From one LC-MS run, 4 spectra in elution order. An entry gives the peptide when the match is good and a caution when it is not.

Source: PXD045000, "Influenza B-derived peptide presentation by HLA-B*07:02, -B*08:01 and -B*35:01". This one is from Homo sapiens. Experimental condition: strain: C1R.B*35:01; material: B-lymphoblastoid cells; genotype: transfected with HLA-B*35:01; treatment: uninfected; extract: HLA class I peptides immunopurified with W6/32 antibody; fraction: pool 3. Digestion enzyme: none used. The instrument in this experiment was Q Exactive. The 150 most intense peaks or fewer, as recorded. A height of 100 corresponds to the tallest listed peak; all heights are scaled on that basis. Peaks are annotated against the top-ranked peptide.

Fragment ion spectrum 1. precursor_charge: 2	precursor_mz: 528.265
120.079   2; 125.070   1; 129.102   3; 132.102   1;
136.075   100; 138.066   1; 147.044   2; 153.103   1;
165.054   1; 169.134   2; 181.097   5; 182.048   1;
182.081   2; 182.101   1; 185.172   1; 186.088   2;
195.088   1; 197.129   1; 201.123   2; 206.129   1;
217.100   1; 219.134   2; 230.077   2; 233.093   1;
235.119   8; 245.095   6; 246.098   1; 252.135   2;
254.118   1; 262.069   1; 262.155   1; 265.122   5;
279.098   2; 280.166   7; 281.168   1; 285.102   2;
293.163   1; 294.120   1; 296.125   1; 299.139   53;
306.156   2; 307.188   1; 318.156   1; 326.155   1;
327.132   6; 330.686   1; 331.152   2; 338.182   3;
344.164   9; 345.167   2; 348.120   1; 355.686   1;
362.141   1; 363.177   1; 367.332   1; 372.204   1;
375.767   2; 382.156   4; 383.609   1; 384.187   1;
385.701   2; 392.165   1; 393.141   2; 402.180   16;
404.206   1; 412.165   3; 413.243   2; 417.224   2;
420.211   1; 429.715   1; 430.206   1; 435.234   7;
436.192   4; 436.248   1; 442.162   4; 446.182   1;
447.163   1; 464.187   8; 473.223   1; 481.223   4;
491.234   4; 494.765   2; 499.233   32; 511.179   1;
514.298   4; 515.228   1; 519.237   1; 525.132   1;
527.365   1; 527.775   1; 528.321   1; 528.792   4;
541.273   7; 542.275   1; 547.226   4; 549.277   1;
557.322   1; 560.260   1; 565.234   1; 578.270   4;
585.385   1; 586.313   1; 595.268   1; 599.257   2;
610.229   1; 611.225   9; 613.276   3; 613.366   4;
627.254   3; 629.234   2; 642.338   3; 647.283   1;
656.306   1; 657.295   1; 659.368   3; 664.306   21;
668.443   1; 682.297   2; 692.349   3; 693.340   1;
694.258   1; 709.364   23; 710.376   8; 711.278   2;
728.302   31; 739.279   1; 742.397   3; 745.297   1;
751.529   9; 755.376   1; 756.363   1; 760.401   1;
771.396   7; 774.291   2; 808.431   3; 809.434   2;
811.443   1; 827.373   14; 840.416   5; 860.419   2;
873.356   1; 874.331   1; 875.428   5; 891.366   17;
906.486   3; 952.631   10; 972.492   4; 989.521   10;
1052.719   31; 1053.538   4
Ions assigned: no ion series assigned
Sequences that fit: no peptide assigned
Neutral mass: 1054.515 Da

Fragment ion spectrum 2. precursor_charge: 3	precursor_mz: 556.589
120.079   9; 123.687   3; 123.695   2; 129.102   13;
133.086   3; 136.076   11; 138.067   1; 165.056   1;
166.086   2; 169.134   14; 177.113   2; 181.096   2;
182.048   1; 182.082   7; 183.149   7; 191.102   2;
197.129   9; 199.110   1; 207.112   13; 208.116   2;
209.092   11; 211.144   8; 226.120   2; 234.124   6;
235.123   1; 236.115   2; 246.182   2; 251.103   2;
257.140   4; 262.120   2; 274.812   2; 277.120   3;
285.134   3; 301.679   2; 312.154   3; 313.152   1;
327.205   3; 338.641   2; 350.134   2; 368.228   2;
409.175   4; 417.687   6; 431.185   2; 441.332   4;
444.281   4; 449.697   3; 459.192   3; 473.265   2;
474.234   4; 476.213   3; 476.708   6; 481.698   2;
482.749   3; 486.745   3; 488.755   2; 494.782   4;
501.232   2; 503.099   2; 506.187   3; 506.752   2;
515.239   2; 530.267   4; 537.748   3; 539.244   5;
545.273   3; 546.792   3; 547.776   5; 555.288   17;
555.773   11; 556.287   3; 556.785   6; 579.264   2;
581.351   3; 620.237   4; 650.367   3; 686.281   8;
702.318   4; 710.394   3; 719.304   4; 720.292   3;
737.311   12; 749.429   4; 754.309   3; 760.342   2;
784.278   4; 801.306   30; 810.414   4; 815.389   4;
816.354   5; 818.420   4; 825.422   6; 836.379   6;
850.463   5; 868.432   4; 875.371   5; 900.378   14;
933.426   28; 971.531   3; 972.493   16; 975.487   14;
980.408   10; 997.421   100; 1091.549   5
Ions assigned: no ion series assigned
Sequences that fit: unknown
Neutral mass: 1666.745 Da

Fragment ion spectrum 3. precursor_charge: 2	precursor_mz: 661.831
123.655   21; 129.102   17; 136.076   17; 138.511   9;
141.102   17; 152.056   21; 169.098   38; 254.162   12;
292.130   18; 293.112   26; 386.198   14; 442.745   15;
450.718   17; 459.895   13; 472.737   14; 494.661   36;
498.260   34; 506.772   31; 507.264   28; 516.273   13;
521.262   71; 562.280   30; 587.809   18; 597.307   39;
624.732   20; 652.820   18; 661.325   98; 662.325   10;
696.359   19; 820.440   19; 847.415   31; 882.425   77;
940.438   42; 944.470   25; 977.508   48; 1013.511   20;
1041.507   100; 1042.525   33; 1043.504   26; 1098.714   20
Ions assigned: no ion series assigned
Sequences that fit: none found
Neutral mass: 1321.647 Da

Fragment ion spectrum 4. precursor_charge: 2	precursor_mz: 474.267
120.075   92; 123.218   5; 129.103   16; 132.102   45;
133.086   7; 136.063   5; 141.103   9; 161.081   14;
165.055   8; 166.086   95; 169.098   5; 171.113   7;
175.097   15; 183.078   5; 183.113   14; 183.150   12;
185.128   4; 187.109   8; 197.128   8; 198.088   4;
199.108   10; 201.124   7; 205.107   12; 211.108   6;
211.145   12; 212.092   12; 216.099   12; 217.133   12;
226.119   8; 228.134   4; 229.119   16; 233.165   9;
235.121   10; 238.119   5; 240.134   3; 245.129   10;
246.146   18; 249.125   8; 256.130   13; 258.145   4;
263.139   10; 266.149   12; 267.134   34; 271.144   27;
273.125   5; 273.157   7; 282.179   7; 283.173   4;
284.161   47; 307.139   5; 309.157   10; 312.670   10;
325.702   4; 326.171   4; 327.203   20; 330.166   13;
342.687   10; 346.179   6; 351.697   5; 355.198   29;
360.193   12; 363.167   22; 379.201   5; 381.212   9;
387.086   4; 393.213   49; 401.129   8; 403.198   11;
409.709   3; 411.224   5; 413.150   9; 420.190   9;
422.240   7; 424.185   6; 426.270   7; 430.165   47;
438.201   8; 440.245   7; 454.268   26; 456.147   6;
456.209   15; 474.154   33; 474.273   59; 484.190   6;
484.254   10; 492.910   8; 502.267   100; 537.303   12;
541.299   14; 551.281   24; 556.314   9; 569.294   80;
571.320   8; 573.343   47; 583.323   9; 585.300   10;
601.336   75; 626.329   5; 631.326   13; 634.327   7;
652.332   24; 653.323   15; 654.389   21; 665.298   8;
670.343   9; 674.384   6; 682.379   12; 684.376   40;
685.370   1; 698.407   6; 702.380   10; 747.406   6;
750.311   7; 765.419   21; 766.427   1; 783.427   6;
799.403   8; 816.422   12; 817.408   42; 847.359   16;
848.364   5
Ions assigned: 132.102 = y1, 246.146 = y2, 245.129 = b2, 346.179 = b3, 403.198 = b4, 502.267 = b5, 601.336 = b6, 702.380 = b7, 816.422 = b8, 228.134 = y2-H2O, 229.119 = y2-NH3, 330.166 = y3-NH3, 783.427 = y8-NH3, 484.254 = b5-H2O, 583.323 = b6-H2O, 684.376 = b7-H2O, 799.403 = b8-NH3, 217.133 = a2, 474.273 = a5, 573.343 = a6, 674.384 = a7, 238.119 = internal PTG-H2O, 240.134 = internal TGV-H2O, 256.130 = internal PTG, 258.145 = internal TGV, 355.198 = internal PTGV, 454.268 = internal PTGVV
Sequences that fit:
  FPTGVVTNL (prob. 0.98)
Elemental formula: C44H70N10O13
Cleavages seen: 7 of 8
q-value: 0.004
Neutral mass: 946.519 Da